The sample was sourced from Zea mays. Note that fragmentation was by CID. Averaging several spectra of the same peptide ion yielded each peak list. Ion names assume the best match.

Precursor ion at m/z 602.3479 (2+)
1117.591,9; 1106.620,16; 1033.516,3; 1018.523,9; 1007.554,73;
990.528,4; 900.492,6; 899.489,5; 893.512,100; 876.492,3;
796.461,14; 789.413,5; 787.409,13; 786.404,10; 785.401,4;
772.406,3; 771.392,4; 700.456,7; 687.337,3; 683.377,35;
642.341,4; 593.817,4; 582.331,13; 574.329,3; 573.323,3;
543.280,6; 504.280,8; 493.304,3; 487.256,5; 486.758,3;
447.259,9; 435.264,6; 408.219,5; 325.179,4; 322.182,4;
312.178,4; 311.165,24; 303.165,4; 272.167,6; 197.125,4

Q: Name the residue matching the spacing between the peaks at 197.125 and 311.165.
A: The spacing comes out at 114.040. That corresponds to asparagine (N), residue mass 114.043.

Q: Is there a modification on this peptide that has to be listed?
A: None to report.

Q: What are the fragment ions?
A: y2 at 322.18, y3 at 435.26, y4 at 582.33, y5 at 683.38, y6 at 796.46, y7 at 893.51, y7(2+) at 447.26, y8 at 1007.55, y8(2+) at 504.28, y9 at 1106.62, b2 at 197.13, b3 at 311.17, b4 at 408.22, y7-NH3 at 876.49, y8-NH3 at 990.53, int. NPI at 325.18

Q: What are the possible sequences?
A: PVNPITFLFR
Confidence: 99%
Alternatives: nothing close